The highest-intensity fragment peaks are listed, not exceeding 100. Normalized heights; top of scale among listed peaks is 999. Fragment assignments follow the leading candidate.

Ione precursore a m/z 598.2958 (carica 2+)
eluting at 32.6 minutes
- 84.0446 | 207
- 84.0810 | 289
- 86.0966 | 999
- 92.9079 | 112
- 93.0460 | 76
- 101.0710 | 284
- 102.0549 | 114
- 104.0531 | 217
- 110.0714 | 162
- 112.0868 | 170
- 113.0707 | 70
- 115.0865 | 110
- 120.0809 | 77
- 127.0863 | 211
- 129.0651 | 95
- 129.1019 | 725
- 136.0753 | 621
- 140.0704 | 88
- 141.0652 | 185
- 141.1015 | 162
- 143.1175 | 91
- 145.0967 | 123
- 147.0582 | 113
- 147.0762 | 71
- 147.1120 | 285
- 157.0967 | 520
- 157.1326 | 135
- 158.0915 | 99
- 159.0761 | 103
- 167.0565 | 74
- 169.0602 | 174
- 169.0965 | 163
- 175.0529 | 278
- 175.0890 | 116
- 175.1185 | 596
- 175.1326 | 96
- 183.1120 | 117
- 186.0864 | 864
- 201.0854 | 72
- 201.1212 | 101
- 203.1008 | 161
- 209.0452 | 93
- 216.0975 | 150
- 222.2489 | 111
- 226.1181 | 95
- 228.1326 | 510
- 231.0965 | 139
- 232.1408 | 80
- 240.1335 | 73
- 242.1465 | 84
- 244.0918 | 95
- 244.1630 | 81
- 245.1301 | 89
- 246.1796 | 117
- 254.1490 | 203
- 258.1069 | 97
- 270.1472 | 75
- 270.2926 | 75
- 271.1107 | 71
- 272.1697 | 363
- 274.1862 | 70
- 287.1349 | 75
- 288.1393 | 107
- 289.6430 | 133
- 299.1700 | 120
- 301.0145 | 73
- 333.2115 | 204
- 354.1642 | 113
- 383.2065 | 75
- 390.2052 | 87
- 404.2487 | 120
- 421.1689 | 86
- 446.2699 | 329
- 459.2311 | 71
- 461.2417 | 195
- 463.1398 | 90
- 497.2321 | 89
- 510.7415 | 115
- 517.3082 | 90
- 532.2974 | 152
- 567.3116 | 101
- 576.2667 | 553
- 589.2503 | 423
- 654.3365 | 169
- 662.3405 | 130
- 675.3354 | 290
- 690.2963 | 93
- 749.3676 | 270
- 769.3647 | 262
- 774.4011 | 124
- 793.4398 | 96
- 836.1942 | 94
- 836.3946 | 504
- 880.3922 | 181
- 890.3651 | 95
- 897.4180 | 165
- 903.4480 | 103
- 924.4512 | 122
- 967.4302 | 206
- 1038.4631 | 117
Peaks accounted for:
- y1 +K, 147.1120
- y2 +V, 246.1796
- y3 +S, 333.2115
- y4 +A, 404.2487
- y5 +Y, 567.3116
- y6 +S, 654.3365
- y7 +D, 769.3647
- y8 +Q, 897.4180
- b2 +AN, 186.0864
- b3 +L, 299.1700
- y1-H2O, 129.1019
- y8-NH3, 880.3922
- b2-NH3, 169.0602
- a2, 158.0915
- imm(Q-NH3), 84.0446
- imm(K-NH3), 84.0810
- imm(L/I), 86.0966
- imm(Q), 101.0710
- imm(Y), 136.0753
Candidates:
#1 ANLQDSYASVK - fairly confident, 90%
Mods: none | Monoisotopic mass: 1194.5881 Da | Precursor mass error: -9.2 ppm | Precursor neutral mass: 1194.577 Da | Order not shown by the fragments: A1-N2

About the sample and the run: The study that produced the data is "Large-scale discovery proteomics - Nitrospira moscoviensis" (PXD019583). The material is from Nitrospira moscoviensis. The sample: run type: fraction series; strain: M-1; genome: NZ_CP011801.1; material: cells; medium: NOB mineral salts medium with nitrite; setting: membrane bioreactor, steady state; extract: soluble protein fraction, high pH reversed-phase fractionated; fraction: high pH fraction 2. Proteins were digested with trypsin. Spectrometer: Q Exactive.